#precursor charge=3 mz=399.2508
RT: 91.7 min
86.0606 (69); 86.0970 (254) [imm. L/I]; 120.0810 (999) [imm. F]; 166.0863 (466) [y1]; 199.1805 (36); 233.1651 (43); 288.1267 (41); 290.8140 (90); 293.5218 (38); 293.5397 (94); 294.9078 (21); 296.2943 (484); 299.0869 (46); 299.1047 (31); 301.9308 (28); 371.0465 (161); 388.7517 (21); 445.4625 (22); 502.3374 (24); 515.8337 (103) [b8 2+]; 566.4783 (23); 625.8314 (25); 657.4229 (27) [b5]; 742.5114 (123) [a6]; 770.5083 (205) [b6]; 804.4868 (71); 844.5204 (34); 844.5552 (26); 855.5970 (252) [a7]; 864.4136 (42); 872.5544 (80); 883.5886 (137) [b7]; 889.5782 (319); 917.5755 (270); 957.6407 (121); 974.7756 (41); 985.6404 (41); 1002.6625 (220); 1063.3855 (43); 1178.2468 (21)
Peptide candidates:
1) MRKKLILFF | 99%
Modifications: none
Molecular formula: C59H98N14O10S
Monoisotopic mass: 1194.7311 Da
Intensity explained: 49%
Backbone bonds with an ion: 4 of 8
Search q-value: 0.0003
Order taken from the database: M1-L5

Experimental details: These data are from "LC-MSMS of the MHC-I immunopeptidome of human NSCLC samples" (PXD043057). Origin (species): Homo sapiens. Proteolytic digestion was not part of the sample preparation. The mass spectrometer used for acquisition was orbitrap.